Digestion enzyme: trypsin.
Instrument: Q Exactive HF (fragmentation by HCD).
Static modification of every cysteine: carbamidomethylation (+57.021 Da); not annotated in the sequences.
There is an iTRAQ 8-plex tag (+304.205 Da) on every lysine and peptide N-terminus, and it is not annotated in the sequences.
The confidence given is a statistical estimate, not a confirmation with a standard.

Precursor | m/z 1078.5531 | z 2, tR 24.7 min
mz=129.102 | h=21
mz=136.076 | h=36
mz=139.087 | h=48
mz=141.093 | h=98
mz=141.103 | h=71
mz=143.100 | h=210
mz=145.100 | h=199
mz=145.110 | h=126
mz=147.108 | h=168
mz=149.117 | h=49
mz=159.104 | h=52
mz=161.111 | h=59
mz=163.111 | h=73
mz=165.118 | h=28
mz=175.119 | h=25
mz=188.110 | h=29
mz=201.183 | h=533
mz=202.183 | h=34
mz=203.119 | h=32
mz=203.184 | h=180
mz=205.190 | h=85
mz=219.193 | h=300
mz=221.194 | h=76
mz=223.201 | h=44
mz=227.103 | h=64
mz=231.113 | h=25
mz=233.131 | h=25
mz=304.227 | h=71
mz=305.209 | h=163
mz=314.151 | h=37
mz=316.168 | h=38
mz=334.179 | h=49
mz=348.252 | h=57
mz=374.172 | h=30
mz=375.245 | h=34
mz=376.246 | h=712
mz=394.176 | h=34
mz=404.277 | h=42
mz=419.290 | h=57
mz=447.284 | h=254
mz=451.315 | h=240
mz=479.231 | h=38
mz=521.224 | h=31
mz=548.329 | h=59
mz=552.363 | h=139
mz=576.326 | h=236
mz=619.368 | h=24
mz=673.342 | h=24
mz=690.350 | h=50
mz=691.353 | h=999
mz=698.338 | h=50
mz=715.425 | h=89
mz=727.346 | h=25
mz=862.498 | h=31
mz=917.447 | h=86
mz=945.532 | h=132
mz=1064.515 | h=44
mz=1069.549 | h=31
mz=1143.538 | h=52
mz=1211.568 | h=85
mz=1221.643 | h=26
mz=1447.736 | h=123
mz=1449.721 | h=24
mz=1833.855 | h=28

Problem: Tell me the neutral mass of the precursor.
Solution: 2155.092 Da; that is (m/z − 1.00728) times 2.

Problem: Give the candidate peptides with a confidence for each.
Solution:
#1 AAEDPEFETFYTK (confidence 0.99)

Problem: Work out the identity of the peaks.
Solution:
b4: 691.353
b1: 376.246
b2: 447.284
y1: 451.315
b3: 576.326
intact tag: 305.209
y2: 552.363
y5-H2O: 945.532
y9-H2O: 1447.736
y3: 715.425
b6: 917.447
internal-PE: 227.103
a3: 548.329
a1: 348.252
a2: 419.290
b7: 1064.515
Imm-Y: 136.076
prec-H2O^2: 1069.549
y4: 862.498
internal-PEF: 374.172
y7-H2O: 1221.643
b4-H2O: 673.342

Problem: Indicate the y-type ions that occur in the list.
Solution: y1, y2, y3 and y4.